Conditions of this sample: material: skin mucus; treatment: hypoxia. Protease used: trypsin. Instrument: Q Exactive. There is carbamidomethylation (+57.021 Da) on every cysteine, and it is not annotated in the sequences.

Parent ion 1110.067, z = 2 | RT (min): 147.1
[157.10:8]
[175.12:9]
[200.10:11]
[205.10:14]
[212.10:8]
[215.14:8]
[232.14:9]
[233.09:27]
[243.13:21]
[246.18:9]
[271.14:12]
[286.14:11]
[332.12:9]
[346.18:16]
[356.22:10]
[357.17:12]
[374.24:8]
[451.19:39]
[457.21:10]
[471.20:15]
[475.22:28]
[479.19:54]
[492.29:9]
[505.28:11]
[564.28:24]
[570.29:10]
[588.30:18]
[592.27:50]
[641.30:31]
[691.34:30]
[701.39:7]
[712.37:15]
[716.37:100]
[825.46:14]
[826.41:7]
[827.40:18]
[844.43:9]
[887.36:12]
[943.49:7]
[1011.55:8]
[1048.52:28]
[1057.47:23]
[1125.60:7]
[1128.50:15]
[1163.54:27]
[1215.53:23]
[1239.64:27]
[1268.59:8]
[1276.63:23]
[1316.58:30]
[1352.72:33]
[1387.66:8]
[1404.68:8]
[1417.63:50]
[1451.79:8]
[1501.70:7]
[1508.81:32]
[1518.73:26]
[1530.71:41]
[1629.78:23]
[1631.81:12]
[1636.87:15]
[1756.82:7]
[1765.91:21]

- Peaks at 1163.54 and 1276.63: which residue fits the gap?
  Observed difference: 113.09. Matching residue: leucine or isoleucine (L/I). Residue mass: 113.08.

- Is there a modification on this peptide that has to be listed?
  No modification to report.

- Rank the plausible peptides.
  TMLELLNQLDGFQPNMQVK, 99%

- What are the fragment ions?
  205.10 is a2+, 233.09 is b2+, 246.18 is y2+, 286.14 is LDG internal, 346.18 is b3+, 356.22 is LEL internal, 357.17 is QLD internal, 374.24 is y3+, 457.21 is b4-H2O+, 471.20 is QPNM internal, 475.22 is b4+, 505.28 is y4+, 570.29 is b5-H2O+, 588.30 is b5+, 701.39 is b6+, 716.37 is y6+, 827.40 is y7-NH3+, 844.43 is y7+, 943.49 is b8+, 1048.52 is y9+, 1163.54 is y10+, 1276.63 is y11+, 1387.66 is y12-NH3+, 1404.68 is y12+, 1501.70 is y13-NH3+, 1518.73 is y13+, 1631.81 is y14+